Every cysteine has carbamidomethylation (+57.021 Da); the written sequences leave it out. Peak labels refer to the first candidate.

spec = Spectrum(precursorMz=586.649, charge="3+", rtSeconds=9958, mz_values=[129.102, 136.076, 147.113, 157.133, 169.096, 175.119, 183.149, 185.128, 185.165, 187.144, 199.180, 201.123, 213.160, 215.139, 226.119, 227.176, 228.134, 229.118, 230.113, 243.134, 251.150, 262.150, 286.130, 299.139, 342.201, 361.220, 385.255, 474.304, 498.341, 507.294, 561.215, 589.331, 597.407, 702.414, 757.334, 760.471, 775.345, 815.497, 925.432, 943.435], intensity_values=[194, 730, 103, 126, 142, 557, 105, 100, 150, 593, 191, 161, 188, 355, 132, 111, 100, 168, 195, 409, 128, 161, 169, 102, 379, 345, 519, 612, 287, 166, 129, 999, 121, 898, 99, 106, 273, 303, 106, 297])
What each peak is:
175.119	y1 +R
262.150	y2 +S
361.220	y3 +V
474.304	y4 +L
589.331	y5 +D
702.414	y6 +L
815.497	y7 +I
215.139	b2 +TI
775.345	b7
943.435	b9 +PA
757.334	b7-18
925.432	b9-18
187.144	a2
157.133	internal-AI-28
169.096	internal-PA
185.128	internal-AI
185.165	internal-LV-28
199.180	internal-IL-28
201.123	internal-LD-28
213.160	internal-LV
227.176	internal-IL
229.118	internal-LD
230.113	internal-TQ
342.201	internal-ILD
Likeliest peptide: TITQESDPAILDLVSR
Confidence in the match: almost certain, 99%
Modifications: none
Bonds covered: 9 of 15
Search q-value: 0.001
Observed mass: 1756.925 Da

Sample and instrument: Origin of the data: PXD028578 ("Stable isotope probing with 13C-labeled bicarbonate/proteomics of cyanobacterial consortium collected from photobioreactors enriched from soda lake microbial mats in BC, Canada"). The sample comes from Phormidium sp. OSCR. Experimental condition: material: cell pellet; treatment: 13C-bicarbonate (2% 13C); setting: stirred photobioreactor, 16:8 h light:dark. Protein digestion was performed with trypsin. Run on Q Exactive, fragmented with HCD.